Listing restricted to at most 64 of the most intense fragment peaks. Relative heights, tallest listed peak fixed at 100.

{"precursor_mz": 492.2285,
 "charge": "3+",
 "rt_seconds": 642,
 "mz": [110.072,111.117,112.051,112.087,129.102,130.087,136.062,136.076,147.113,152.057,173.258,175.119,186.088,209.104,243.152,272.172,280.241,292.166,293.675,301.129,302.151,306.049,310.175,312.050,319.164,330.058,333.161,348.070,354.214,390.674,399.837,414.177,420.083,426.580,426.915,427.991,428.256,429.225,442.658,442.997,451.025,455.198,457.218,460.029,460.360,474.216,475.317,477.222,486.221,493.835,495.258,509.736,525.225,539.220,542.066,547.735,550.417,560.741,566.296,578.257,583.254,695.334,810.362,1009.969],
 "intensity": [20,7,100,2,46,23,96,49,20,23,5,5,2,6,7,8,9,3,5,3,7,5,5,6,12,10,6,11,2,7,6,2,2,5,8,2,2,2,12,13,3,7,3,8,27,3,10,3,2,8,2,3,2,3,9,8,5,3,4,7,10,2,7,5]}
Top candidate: K(+27.99)YHAHDEANAYK [low] or (+27.99)-KYHAHDEANAYK [very low]
Annotation (top candidate): immonium H (110.072), a(1) (129.102), y(1)-NH3 (130.087), immonium Y (136.076), y(1) (147.113), a(2) (292.166), b(2)-H2O (302.151), y(2) (310.175), b(5) 2+ (333.161), b(6) 2+ (390.674), a(3) (429.225), b(7) 2+ (455.198), b(3) (457.218), y(8) 2+ (474.216), p-H2O 3+ (486.221), y(4) (495.258), y(9) 2+ (509.736), b(9)-NH3 2+ (539.220), b(9) 2+ (547.735), y(5) (566.296), y(10) 2+ (578.257), b(10) 2+ (583.254), y(6) (695.334), y(7) (810.362)

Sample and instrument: In terms of species, the sample is from Caulobacter vibrioides NA1000. Cleaved with trypsin. Instrument used: Q Exactive. Fragmentation used: HCD.